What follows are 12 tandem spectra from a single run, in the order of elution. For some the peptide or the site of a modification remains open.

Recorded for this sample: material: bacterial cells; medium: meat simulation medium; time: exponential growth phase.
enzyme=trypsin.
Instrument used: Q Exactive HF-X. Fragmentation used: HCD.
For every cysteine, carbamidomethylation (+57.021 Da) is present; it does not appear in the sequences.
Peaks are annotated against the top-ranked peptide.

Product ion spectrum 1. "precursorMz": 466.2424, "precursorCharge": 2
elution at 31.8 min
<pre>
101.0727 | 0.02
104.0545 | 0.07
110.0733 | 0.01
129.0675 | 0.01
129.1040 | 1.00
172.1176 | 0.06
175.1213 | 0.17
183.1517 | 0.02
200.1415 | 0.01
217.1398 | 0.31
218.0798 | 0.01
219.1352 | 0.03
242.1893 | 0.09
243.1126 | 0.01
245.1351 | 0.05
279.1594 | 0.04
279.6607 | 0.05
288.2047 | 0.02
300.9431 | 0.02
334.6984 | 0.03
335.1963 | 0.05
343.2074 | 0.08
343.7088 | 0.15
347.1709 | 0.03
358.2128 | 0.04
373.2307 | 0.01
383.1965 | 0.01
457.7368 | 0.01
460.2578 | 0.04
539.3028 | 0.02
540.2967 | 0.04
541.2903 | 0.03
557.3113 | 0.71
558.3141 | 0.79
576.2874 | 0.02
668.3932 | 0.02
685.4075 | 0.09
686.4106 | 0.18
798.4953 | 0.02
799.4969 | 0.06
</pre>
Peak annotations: 358.2128 y(3), 576.2874 y(5), 129.0675 b(2), 243.1126 b(3), 101.0727 a(2), 104.0545 Imm-M
Putative peptide: GANLSMPNK
Match confidence: 0.90
Next best: n/a
Monoisotopic mass: 930.4593 Da
Error: +11.7 ppm
Explained intensity: 4%

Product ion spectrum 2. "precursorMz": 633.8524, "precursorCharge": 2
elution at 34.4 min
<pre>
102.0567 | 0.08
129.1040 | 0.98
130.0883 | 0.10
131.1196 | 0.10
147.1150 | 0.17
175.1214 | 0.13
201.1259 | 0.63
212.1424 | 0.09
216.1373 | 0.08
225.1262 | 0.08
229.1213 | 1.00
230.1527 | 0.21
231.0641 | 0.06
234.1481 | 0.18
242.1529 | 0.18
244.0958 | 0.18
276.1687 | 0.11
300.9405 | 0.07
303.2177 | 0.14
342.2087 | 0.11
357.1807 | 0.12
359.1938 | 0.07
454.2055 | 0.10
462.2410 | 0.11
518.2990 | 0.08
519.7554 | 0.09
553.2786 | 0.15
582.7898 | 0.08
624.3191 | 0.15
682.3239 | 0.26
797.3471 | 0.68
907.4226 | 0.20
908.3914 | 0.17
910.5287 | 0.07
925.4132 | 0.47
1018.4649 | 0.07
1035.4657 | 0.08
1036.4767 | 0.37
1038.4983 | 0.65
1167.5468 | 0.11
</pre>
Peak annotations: 175.1214 y(1), 303.2177 y(2), 910.5287 y(7), 244.0958 b(2), 357.1807 b(3), 102.0567 Imm-E
Putative peptide: DQIIEHLDKR
Match confidence: 0.90
Next best: n/a
Monoisotopic mass: 1265.6728 Da
Error: +13.8 ppm
Explained intensity: 8%

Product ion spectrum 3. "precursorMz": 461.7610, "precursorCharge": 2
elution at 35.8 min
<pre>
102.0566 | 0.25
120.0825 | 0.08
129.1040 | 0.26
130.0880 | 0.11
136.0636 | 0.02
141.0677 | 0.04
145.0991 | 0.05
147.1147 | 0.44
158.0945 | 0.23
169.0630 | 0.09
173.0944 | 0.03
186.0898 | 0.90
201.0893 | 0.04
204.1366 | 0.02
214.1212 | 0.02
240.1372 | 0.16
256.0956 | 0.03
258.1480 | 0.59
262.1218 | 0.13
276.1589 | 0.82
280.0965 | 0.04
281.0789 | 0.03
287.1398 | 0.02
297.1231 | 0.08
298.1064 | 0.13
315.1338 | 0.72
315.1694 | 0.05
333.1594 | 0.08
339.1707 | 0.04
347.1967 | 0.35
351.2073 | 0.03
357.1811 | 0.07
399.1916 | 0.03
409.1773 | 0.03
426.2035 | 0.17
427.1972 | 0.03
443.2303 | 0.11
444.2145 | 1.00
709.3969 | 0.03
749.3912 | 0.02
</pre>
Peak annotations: 147.1147 y(1), 204.1366 y(2), 351.2073 y(3), 709.3969 y(7), 214.1212 b(2), 315.1694 b(3), 129.1040 y(1)-H2O, 130.0880 y(1)-NH3, 399.1916 b(4)-NH3, 120.0825 Imm-F
Putative peptide: VNTTGVFGK
Match confidence: 0.90
Next best: n/a
Monoisotopic mass: 921.4920 Da
Error: +16.7 ppm
Explained intensity: 14%
Protein: Phosphomannomutase/phosphoglucomutase (CKN69_08500, A0A7Z8CZ05)
Residues: 455-463

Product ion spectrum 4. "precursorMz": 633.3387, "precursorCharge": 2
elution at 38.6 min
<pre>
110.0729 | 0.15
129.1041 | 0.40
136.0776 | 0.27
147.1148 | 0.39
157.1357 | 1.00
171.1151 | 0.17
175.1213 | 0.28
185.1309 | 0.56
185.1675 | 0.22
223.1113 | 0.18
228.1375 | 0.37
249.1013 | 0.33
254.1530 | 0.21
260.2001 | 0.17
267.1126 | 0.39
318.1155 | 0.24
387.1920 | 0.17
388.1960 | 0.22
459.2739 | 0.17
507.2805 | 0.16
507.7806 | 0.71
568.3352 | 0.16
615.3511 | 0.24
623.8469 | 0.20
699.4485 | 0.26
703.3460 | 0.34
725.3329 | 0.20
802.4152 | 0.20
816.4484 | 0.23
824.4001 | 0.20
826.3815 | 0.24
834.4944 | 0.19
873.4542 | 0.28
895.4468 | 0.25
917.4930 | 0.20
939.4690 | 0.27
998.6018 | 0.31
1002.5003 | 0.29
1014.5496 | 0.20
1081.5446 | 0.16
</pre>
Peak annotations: 175.1213 y(1), 826.3815 y(7), 939.4690 y(8), 228.1375 b(3), 136.0776 Imm-Y
Putative peptide: GAVVIDNTSAYR
Match confidence: 0.90
Next best: n/a
Monoisotopic mass: 1264.6412 Da
Error: +17.1 ppm
Explained intensity: 13%
Protein: Aspartate-semialdehyde dehydrogenase (asd, A0AAW8R7L7)
Residues: 89-100

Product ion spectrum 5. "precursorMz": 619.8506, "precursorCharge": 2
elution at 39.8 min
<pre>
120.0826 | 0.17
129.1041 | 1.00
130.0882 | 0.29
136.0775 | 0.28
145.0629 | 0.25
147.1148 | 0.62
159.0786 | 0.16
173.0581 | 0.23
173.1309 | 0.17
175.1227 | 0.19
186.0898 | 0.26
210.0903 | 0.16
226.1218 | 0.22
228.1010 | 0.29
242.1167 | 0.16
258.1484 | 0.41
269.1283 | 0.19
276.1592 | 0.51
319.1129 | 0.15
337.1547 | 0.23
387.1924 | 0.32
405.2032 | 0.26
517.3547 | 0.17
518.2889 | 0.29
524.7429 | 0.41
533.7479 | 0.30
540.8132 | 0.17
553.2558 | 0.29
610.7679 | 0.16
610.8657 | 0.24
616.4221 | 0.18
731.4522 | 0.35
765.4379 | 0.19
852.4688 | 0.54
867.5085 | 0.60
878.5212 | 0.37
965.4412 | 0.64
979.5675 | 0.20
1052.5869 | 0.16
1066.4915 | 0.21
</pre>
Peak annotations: 175.1227 y(1), 517.3547 y(4), 616.4221 y(5), 731.4522 y(6), 878.5212 y(7), 979.5675 y(8), 540.8132 y(9)^2, 159.0786 b(2), 242.1167 b(3)-H2O, 120.0826 Imm-F
Putative peptide: GTTTFDVTLKR
Match confidence: 0.99
Next best: n/a
Monoisotopic mass: 1237.6667 Da
Error: +16.1 ppm
Explained intensity: 18%

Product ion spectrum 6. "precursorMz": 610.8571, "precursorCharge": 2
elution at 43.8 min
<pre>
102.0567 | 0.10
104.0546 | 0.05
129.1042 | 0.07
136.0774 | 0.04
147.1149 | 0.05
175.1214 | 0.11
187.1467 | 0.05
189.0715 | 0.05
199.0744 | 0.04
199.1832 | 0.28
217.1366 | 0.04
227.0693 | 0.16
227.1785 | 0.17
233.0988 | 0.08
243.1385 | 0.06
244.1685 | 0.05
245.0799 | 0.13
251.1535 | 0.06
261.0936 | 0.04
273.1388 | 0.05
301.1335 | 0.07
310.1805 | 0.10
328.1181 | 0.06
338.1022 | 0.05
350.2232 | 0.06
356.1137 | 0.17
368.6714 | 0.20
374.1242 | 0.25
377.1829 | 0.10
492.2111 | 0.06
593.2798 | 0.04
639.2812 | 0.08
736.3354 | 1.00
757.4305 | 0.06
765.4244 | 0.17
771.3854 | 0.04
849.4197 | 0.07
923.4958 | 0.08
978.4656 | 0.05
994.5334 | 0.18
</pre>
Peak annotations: 147.1149 y(1), 765.4244 y(7), 923.4958 y(9), 994.5334 y(10), 227.1785 b(2), 129.1042 y(1)-H2O, 199.1832 a(2), 136.0774 Imm-Y
Putative peptide: LLASAPYSISAK
Match confidence: 0.90
Next best: n/a
Monoisotopic mass: 1219.6812 Da
Error: +15.1 ppm
Explained intensity: 23%
Likely interfering peptide: EDELPFDSDR, 2+, precursor 611.77. Ions: 175.1214 y(1), 245.0799 b(2), 374.1242 b(3), 377.1829 y(3), 492.2111 y(4), 639.2812 y(5), 736.3354 y(6), 849.4197 y(7), 978.4656 y(8)

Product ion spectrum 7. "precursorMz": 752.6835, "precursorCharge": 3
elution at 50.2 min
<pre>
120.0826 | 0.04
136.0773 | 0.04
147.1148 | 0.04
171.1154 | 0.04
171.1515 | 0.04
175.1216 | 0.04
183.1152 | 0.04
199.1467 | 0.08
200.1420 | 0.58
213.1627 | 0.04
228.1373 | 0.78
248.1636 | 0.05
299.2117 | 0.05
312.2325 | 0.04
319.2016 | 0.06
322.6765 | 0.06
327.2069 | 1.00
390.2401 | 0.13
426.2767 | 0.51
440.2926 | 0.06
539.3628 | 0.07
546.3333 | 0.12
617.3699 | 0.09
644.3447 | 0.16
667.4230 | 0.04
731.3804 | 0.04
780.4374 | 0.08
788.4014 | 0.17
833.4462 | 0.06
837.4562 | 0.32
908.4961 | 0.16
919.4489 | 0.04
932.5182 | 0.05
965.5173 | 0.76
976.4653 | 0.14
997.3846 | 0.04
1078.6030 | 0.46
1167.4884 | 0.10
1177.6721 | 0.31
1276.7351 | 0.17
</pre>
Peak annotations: 175.1216 y(1), 644.3447 y(6), 322.6765 y(6)^2, 731.3804 y(7), 788.4014 y(8), 919.4489 y(9), 976.4653 y(10), 997.3846 b(8), 1167.4884 b(10), 120.0826 Imm-F, 136.0773 Imm-Y
Putative peptide: YEMSHSDFIGIGMGSPGTVDR
Match confidence: 0.90
Next best: n/a
Monoisotopic mass: 2254.9987 Da
Error: +13.3 ppm
Explained intensity: 12%
Likely interfering peptide: NIVVIGAGYAGVAATK, 2+, precursor 752.44. Ions: 147.1148 y(1), 228.1373 b(2), 248.1636 y(2), 319.2016 y(3), 327.2069 b(3), 390.2401 y(4), 426.2767 b(4), 539.3628 b(5), 546.3333 y(6), 617.3699 y(7), 667.4230 b(7), 780.4374 y(8), 837.4562 y(9), 908.4961 y(10), 965.5173 y(11), 1078.6030 y(12), 1177.6721 y(13)

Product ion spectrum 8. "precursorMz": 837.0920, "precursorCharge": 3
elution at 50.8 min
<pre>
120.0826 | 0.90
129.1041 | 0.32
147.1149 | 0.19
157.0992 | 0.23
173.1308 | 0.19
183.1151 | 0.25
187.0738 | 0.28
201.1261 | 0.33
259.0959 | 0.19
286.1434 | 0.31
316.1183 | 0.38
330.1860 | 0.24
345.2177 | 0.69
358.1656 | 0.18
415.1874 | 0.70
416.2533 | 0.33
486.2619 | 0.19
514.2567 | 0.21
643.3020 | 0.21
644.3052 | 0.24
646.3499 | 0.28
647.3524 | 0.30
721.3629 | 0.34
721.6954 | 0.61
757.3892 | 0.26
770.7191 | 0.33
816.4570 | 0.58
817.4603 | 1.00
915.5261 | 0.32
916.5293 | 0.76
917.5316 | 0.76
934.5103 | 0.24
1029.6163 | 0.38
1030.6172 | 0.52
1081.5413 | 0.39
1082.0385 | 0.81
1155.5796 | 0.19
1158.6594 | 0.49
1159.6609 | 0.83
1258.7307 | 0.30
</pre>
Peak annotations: 147.1149 y(1), 934.5103 y(9), 1081.5413 y(19)^2, 201.1261 b(2), 1158.6594 y(11)-NH3, 183.1151 b(2)-H2O, 330.1860 b(3)-H2O, 173.1308 a(2), 120.0826 Imm-F, 1082.0385 y(19)^2 13C
Putative peptide: VTFPEEYHSEDLKGAEAVFNVK
Match confidence: 0.60
Next best: n/a

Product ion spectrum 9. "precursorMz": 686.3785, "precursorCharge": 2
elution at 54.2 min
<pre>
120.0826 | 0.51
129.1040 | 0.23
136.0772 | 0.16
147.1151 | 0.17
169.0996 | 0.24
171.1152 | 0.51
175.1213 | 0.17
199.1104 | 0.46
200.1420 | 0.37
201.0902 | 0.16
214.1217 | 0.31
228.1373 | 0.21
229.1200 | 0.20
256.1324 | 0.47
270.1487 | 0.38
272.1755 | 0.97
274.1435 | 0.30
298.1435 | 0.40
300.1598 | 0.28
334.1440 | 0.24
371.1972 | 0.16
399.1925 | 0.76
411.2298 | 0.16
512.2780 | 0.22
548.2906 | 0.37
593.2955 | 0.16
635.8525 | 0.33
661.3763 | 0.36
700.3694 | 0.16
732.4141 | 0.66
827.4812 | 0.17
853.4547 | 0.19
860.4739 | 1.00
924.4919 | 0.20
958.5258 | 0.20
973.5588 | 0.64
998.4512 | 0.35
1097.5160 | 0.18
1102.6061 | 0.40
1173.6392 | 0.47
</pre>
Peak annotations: 175.1213 y(1), 272.1755 y(2), 548.2906 y(4), 661.3763 y(5), 732.4141 y(6), 860.4739 y(7), 973.5588 y(8), 1102.6061 y(9), 1173.6392 y(10), 635.8525 y(11)^2, 199.1104 b(2), 270.1487 b(3), 399.1925 b(4), 512.2780 b(5), 171.1152 a(2), 371.1972 a(4), 169.0996 int(PA), 201.0902 int(AE), 298.1435 int(PAE), 411.2298 int(PAEI), 120.0826 Imm-F
Putative peptide: TPAEIQAIFEPR
Match confidence: 0.99
Next best: n/a
Monoisotopic mass: 1370.7194 Da
Error: +16.8 ppm
Explained intensity: 67%
Protein: Shikimate kinase (aroK, A0A5F0MFJ3)
Residues: 114-125

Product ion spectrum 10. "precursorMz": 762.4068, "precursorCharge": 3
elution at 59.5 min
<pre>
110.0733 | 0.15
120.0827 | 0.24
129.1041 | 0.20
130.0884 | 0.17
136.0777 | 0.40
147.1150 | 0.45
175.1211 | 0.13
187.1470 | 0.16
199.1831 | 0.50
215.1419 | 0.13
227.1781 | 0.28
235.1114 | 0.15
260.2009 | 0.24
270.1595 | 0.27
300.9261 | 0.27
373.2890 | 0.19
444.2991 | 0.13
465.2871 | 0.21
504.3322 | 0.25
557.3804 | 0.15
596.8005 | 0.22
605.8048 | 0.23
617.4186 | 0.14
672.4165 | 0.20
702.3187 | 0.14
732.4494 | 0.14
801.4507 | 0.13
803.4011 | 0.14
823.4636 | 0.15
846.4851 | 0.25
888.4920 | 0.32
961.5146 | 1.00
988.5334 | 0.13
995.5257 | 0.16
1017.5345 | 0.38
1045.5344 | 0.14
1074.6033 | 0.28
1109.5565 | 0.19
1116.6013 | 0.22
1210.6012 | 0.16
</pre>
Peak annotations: 175.1211 y(1), 444.2991 y(4), 557.3804 y(5), 672.4165 y(6), 801.4507 y(7), 888.4920 y(8), 1017.5345 y(9), 1116.6013 y(10), 988.5334 b(10)-H2O, 110.0733 Imm-H, 136.0777 Imm-Y
Putative peptide: IGDIGHAIQTYVESEDLAVVR
Match confidence: 0.90
Next best: n/a
Monoisotopic mass: 2284.1699 Da
Error: +12.5 ppm
Explained intensity: 25%
Protein: Methionine aminopeptidase (map, A0A7Z8D0P1)
Residues: 143-163

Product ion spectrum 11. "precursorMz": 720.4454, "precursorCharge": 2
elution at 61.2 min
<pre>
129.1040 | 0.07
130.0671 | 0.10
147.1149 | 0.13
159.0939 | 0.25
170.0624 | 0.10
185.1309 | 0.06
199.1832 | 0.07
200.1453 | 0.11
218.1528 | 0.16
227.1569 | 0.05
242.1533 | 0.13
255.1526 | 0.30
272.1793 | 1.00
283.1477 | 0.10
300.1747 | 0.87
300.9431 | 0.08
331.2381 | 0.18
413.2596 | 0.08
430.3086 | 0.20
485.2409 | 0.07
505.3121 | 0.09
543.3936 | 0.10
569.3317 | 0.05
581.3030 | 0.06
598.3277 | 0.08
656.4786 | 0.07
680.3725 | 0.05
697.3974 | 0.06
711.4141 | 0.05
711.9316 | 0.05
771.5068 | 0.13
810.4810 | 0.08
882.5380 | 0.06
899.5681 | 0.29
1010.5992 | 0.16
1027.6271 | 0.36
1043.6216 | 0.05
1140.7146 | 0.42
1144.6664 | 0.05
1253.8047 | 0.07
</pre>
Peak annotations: 147.1149 y(1), 218.1528 y(2), 331.2381 y(3), 430.3086 y(4), 543.3936 y(5), 656.4786 y(6), 771.5068 y(7), 899.5681 y(8), 1027.6271 y(9), 1140.7146 y(10), 1253.8047 y(11), 300.1747 b(2), 413.2596 b(3), 129.1040 y(1)-H2O, 882.5380 y(8)-NH3, 1010.5992 y(9)-NH3, 505.3121 y(9)-H2O^2, 272.1793 a(2), 711.9316 prec-NH3^2, 185.1309 int(LA), 242.1533 int(IQ), 485.2409 int(IQQD), 159.0939 Imm-W
Putative peptide: WLIQQDIIVLAK
Match confidence: 0.99
Next best: n/a
Monoisotopic mass: 1438.8548 Da
Error: +14.9 ppm
Explained intensity: 78%
Protein: Aldo/keto reductase (CKN69_04545, A0A5F0MG25)
Residues: 216-227

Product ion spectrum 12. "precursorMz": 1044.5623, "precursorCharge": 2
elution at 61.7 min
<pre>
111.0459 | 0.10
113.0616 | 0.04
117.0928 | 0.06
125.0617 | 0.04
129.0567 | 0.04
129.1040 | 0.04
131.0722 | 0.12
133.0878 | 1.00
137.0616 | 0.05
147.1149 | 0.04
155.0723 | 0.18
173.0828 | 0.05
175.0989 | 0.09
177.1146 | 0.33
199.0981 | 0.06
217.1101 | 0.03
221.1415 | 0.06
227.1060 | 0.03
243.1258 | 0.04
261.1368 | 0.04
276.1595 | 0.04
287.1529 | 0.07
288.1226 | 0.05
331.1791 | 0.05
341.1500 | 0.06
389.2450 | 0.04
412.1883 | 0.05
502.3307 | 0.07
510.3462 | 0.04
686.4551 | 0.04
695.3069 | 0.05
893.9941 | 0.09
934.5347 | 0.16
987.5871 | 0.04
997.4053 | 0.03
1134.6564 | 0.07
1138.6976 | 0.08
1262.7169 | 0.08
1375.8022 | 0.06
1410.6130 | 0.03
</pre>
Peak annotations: 147.1149 y(1), 276.1595 y(2), 389.2450 y(3), 502.3307 y(4), 686.4551 y(6), 987.5871 y(9), 1134.6564 y(10), 1262.7169 y(11), 1375.8022 y(12), 893.9941 y(16)^2, 129.1040 y(1)-H2O, 695.3069 b(7)-H2O
Putative peptide: ETAPENALQFDSVAILIEK
Match confidence: 0.99
Next best: n/a
Monoisotopic mass: 2087.0787 Da
Error: +15.0 ppm
Explained intensity: 18%
Protein: Isoleucine--tRNA ligase (ileS, A0A7Z8CYC5)
Residues: 863-881